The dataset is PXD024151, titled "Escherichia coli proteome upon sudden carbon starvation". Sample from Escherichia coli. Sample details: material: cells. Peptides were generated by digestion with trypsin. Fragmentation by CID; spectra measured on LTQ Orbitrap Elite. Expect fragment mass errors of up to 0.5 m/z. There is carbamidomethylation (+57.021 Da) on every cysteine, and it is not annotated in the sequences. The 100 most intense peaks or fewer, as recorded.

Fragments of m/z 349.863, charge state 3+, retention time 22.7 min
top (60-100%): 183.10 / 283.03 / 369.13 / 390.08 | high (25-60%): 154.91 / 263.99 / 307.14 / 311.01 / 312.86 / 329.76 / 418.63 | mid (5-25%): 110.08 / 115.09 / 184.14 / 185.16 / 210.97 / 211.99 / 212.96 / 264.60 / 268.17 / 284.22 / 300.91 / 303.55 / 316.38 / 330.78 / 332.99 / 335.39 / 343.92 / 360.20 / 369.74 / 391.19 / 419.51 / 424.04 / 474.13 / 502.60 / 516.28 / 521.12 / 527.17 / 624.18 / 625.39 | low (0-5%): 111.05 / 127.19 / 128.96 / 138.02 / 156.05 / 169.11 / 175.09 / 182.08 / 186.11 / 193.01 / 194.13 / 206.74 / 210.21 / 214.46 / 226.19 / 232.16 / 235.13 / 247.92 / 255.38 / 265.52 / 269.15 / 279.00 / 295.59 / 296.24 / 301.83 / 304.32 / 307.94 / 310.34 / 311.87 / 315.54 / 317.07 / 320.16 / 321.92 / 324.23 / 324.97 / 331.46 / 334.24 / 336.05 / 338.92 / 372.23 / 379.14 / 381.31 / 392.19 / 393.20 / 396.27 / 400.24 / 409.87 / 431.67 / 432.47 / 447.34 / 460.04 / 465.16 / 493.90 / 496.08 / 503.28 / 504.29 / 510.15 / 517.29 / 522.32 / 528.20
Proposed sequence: LPGVEEYIK (0.45)
Explained peaks: 183.10 a2, 268.17 b3, 343.92 precursor-H2O³⁺